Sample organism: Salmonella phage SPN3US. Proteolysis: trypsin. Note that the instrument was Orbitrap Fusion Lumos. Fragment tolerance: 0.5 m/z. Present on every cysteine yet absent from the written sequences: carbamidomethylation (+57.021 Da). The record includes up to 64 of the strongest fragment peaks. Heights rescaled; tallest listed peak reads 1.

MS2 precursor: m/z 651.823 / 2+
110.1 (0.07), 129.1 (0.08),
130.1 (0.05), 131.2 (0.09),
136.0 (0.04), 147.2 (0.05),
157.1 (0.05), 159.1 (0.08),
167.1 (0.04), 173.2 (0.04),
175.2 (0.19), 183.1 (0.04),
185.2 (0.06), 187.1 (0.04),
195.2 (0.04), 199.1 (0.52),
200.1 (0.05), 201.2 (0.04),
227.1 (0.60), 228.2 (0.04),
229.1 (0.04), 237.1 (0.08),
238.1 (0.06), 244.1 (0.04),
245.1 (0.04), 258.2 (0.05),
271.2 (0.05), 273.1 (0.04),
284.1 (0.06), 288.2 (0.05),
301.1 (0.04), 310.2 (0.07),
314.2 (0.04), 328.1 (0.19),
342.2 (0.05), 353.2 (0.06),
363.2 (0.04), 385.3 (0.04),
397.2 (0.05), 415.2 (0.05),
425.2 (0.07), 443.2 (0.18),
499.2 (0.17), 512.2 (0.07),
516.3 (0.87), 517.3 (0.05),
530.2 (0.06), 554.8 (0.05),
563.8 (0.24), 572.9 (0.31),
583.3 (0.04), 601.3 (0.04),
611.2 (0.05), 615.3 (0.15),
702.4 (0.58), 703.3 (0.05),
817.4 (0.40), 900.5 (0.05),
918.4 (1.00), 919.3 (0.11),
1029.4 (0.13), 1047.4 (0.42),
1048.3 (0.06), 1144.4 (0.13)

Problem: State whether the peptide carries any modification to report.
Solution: No, there is none to report.

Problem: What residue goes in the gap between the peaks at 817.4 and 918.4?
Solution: Gap 101.0: threonine (T), residue mass 101.0.

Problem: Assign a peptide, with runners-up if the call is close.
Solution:
1. ASPETDSVPMLR (0.99)

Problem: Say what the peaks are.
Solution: 131.2 is a2, 157.1 is y1-H2O, 159.1 is b2, 175.2 is y1, 271.2 is y2-NH3, 288.2 is y2, 385.3 is b4, 499.2 is y4-NH3, 516.3 is y4, 517.3 is y4 isotope, 563.8 is y10-H2O 2+, 572.9 is y10 2+, 583.3 is b6-H2O, 601.3 is b6, 615.3 is y5, 702.4 is y6, 703.3 is y6 isotope, 817.4 is y7, 900.5 is y8-H2O, 918.4 is y8, 919.3 is y8 isotope, 1029.4 is y9-H2O, 1047.4 is y9, 1048.3 is y9 isotope, 1144.4 is y10

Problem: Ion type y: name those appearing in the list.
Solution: y1, y2, y4, y5, y6, y7, y8, y9 and y10.

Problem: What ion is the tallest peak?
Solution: Peak m/z 918.4 -> y8: the last 8 residues (TDSVPMLR), charge 1+.

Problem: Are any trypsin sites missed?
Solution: It has none.

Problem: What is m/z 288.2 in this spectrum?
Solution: The signal at m/z 288.2 corresponds to y2, namely the last 2 residues (LR), charge 1+.